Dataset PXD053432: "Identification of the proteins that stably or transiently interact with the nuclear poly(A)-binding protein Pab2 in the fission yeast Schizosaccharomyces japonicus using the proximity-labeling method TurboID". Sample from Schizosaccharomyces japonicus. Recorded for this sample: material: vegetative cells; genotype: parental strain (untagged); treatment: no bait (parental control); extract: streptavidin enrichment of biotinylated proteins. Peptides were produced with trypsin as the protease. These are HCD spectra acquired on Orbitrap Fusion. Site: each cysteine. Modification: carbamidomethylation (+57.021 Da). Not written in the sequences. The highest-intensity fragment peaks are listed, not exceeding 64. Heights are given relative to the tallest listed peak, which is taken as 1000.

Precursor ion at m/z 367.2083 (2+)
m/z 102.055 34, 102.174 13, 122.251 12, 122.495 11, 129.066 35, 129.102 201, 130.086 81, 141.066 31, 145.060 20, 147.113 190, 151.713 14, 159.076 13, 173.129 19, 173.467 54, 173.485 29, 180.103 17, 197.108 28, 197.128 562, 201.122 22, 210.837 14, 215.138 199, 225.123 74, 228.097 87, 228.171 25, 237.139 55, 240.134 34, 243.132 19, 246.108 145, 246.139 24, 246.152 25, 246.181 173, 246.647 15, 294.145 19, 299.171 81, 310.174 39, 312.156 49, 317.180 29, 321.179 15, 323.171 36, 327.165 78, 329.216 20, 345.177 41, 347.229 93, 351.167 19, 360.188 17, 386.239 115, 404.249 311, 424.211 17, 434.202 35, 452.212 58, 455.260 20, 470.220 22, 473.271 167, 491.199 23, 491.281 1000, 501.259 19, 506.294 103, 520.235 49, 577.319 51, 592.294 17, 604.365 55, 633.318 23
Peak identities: y1 at 147.113, y2 at 246.181, y3 at 347.229, y4 at 404.249, y5 at 491.281, y6 at 604.365, b2 at 243.132, y1-H2O at 129.102, y1-NH3 at 130.086, y2-H2O at 228.171, y3-H2O at 329.216, y4-H2O at 386.239, y5-H2O at 473.271, y5-H2O^2 at 237.139, b2-H2O at 225.123, b3-H2O at 312.156, b5-H2O at 470.220, a1 at 102.055, a2 at 215.138, GT-H2O internal at 141.066, SG internal at 145.060, GT internal at 159.076, LS-CO internal at 173.129, LS internal at 201.122, SGT-H2O internal at 228.097, SGT internal at 246.108, SGTV internal at 345.177
First choice: ELSGTVK
Match probability: 0.99
PTMs: none | Elemental formula: C31H56N8O12 | Theoretical neutral mass: 732.4018 Da | Error: +0.4 ppm | Share of listed intensity explained: 67% | Backbone bonds with an ion: 6 of 6